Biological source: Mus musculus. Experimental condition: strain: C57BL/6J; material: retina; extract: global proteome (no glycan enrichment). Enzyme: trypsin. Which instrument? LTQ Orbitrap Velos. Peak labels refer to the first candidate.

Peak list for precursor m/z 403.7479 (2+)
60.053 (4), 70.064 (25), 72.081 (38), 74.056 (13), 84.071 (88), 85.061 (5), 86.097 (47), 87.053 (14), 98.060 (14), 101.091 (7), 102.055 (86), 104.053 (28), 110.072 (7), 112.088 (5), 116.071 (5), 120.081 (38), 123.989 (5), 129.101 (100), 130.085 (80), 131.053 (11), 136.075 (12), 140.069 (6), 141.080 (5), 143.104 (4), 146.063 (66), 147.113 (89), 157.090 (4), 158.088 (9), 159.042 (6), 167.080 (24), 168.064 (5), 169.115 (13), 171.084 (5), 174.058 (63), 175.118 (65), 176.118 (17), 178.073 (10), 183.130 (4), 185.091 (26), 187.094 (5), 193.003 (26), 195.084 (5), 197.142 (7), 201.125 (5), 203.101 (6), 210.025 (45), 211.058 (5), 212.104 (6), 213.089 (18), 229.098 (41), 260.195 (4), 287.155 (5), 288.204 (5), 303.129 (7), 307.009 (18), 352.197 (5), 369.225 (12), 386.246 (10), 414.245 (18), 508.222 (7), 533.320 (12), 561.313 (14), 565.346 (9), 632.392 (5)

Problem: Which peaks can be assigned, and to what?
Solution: y(1) +K 147.11, b(4) 414.25, b(5) +F 561.31, y(1)-H2O 129.10, y(1)-NH3 130.09, a(5) 533.32, immonium V 72.08, immonium R-NH3 112.09, immonium F 120.08

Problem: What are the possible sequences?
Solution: TGVRFVK, probability 90%

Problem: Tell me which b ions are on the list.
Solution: b4 and b5.

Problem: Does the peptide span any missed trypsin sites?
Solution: 1 missed: after R4.